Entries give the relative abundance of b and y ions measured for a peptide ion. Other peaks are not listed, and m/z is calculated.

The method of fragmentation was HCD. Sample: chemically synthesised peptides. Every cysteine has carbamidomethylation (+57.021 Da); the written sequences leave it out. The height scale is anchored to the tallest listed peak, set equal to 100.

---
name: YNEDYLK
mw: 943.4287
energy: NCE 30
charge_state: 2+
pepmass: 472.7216
mz: [147.1128,260.1969,278.1135,391.1900,407.1561,423.2602,522.1830,538.2871,667.3297,781.3727]
ab: [36,21,18,1,2,25,14,21,58,100]
label: ["y1+","y2+","b2+","y6++","b3+","y3+","b4+","y4+","y5+","y6+"]

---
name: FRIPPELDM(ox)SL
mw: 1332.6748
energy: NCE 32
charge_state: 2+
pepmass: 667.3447
mz: [132.1019,219.1339,304.1768,306.1868,366.1693,370.7081,417.2609,427.2502,481.1963,484.7636,514.3137,558.2813,601.7974,611.3664,740.4090,820.3757,853.4930,917.4285,968.5200,1030.5126,1115.5554,1202.5874]
ab: [14,32,42,2,10,7,41,8,4,19,15,13,6,3,70,7,45,25,100,5,22,6]
label: ["y1+","y2+","b2+","b5++","y3+","b6++","b3+","b7++","y4+","b8++","b4+","b9++","b10++","b5+","b6+","y7+","b7+","y8+","b8+","y9+","b9+","b10+"]

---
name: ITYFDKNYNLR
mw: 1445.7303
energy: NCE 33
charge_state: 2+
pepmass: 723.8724
mz: [175.1190,215.1390,288.2030,402.2459,404.2272,461.7407,535.2749,565.3093,616.8066,667.3304,679.3522,807.4471,922.4741,1069.5425,1232.6058]
ab: [30,70,7,12,13,20,42,24,76,67,61,73,100,82,44]
label: ["y1+","b2+","y2+","y3+","y6++","y7++","y8++","y4+","y9++","y10++","y5+","y6+","y7+","y8+","y9+"]

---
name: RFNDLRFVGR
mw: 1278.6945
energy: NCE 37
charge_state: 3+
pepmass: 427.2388
mz: [175.1190,209.6135,232.1404,239.6423,267.1270,304.1768,317.6928,331.2088,374.2348,401.7196,418.2197,431.7483,475.2538,478.2773,488.7698,524.7880,533.2466,553.2987,562.3040,634.3784,646.3307,747.4624,802.4318]
ab: [10,1,7,1,1,3,4,9,100,6,9,1,1,31,2,1,53,2,10,1,3,1,1]
label: ["y1+","b3++","y2+","y4++","b4++","b2+","y5++","y3+","y6++","b6++","b3+","y7++","b7++","y4+","y8++","b8++","b4+","b9++","y9++","y5+","b5+","y6+","b6+"]

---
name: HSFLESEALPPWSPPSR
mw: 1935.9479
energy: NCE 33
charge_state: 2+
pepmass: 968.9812
mz: [175.1190,225.0982,372.1666,456.2565,485.2507,543.2885,614.2933,901.4050,923.4734,1014.4891,1036.5575,1107.5946,1236.6372,1323.6692,1452.7118]
ab: [5,20,8,18,5,7,4,19,100,29,15,15,5,13,7]
label: ["y1+","b2+","b3+","y4+","b4+","y5+","b5+","b8+","y8+","b9+","y9+","y10+","y11+","y12+","y13+"]

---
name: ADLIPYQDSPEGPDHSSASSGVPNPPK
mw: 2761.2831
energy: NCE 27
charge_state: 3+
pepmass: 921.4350
mz: [147.1128,187.0713,244.1656,300.1554,341.2183,413.2395,455.2613,510.2922,552.3140,632.8177,651.3824,708.4039,738.8575,767.3682,795.4359,831.8895,880.4159,882.4680,916.4411,923.9319,953.5051,981.4454,1040.5371,1045.4747,1127.0063,1175.5327,1232.0748,1264.6281,1476.7078,1533.7292,1662.7719,1759.8246,1846.8566]
ab: [1,2,1,72,19,12,1,1,15,1,1,1,1,4,2,1,8,2,1,11,1,7,2,7,5,100,2,1,1,2,1,1,1]
label: ["y1+","b2+","y2+","b3+","y3+","b4+","y4+","b5+","y5+","y13++","y6+","y7+","y15++","y16++","y8+","y17++","y18++","y9+","b8+","y19++","y10+","y20++","y11+","y21++","y22++","y23++","y24++","y13+","y15+","y16+","y17+","y18+","y19+"]

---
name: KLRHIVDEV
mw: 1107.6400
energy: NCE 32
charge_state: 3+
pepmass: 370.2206
mz: [118.0863,242.1863,268.1768,324.7188,374.2531,398.2874,431.7665,496.2878,535.3463,648.4304,747.4988,862.5258]
ab: [92,4,45,64,36,19,100,14,64,39,10,28]
label: ["y1+","b2+","b4++","b5++","b6++","b3+","b7++","b8++","b4+","b5+","b6+","b7+"]

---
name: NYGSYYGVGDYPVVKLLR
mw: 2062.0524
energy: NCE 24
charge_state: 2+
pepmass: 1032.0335
mz: [175.1190,288.2030,401.2871,824.5717,864.9696,893.4803,904.3835,975.0120,987.6349,1076.4320,1159.6833,1258.7518,1315.7732,1478.8365,1888.9480]
ab: [34,23,17,35,32,71,28,41,55,36,100,20,79,63,20]
label: ["y1+","y2+","y3+","y7+","y15++","y16++","b8+","y17++","y8+","b10+","y10+","y11+","y12+","y13+","b17+"]

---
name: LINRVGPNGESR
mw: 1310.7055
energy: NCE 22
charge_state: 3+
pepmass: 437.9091
mz: [175.1190,227.1754,249.1634,262.1510,327.2083,330.1590,358.6697,375.7347,391.1936,432.7561,448.2150,486.2545,497.3195,543.2759,562.2579,596.3879,599.8180,653.4093,659.3107,716.3322,815.4006]
ab: [2,7,1,2,1,4,1,1,1,1,2,2,1,100,2,1,25,3,1,2,1]
label: ["y1+","b2+","b4++","y2+","b6++","y6++","y7++","b7++","y3+","b8++","y4+","y9++","b4+","y10++","y5+","b5+","y11++","b6+","y6+","y7+","y8+"]

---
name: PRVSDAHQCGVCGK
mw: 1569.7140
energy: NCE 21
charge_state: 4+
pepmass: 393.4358
mz: [127.5842,147.1128,177.1184,182.5861,204.1343,220.6344,232.1203,254.1611,255.1330,278.1479,297.8192,340.6464,351.1628,353.2296,364.1649,370.1699,382.1959,404.6757,440.2616,446.2252,463.2333,473.2051,491.8944,508.7237,520.2548,526.2405,554.7513,566.2371,604.2855,609.7532,626.3256,659.2874,680.2855,763.3846,808.3440]
ab: [1,4,1,8,11,4,1,8,2,8,9,2,13,2,91,14,23,15,1,12,13,3,11,11,23,12,100,14,19,10,19,3,10,3,2]
label: ["b2++","y1+","b3++","y3++","y2+","b4++","y4++","b2+","b7+++","b5++","b8+++","y6++","b9+++","b3+","y3+","b10+++","b7++","y7++","b4+","b8++","y4+","y8++","y13+++","y9++","y5+","b9++","b10++","y10++","b11++","y11++","b6+","y12++","y6+","b7+","y7+"]

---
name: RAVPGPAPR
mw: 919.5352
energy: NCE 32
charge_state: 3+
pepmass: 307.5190
mz: [136.5895,175.1190,220.6344,228.1455,272.1717,297.6715,325.1927,327.2139,343.2088,424.2667,440.2616,481.2881,497.2831,594.3358]
ab: [1,29,11,30,40,1,1,100,29,3,47,40,39,4]
label: ["y2++","y1+","y4++","b2+","y2+","y6++","b7++","b3+","y3+","b4+","y4+","b5+","y5+","y6+"]

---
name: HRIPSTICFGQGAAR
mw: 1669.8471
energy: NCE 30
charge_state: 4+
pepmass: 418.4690
mz: [175.1190,246.1561,317.1932,346.6956,374.2146,403.2376,407.2514,483.2529,502.2732,559.2947,692.3839,805.4679]
ab: [81,24,6,25,100,44,5,40,26,23,29,29]
label: ["y1+","y2+","y3+","b6++","y4+","b7++","b3+","b8++","y5+","y6+","b6+","b7+"]